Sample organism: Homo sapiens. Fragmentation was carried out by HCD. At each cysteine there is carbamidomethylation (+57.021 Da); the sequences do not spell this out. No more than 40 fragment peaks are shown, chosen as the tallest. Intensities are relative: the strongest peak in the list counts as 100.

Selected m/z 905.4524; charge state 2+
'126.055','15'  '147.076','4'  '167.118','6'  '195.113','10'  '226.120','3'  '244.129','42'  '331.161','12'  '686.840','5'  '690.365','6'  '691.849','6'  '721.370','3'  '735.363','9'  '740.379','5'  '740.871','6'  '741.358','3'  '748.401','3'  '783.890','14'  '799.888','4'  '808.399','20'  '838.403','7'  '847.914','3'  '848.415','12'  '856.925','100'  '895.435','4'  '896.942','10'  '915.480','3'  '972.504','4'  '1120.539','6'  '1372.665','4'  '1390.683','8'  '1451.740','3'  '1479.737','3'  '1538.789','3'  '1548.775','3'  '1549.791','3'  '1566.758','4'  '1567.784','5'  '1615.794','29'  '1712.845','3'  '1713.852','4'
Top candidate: PPPQGGRPQGPPQGQSPQ (prob. 0.99)
Source protein: Salivary acidic proline-rich phosphoprotein 1/2 (PRH1, P02810)
Residues: 149-166
Taxon: Homo sapiens
Stretches of unproven order: P3-Q4, G5-R7, P8-Q9, P12-Q15
Identified fragments: y1 = 147.076 | a2 = 167.118 | b2 = 195.113 | y2-18 = 226.120 | y2 = 244.129 | y3 = 331.161 | y14-18^2 = 686.840 | b7 = 690.365 | b15^2 = 740.379 | y7 = 741.358 | b16^2 = 783.890 | y16-17^2 = 799.888 | y16^2 = 808.399 | y8 = 838.403 | y17-18^2 = 847.914 | y17-17^2 = 848.415 | y17^2 = 856.925 | y9 = 895.435 | prec-17^2 = 896.942 | b9 = 915.480 | b10 = 972.504 | y11 = 1120.539 | y14-18 = 1372.665 | y14 = 1390.683 | a15 = 1451.740 | b15 = 1479.737 | b16-18 = 1548.775 | b16-18 13C = 1549.791 | y16 = 1615.794 | y17 = 1712.845 | y17 13C = 1713.852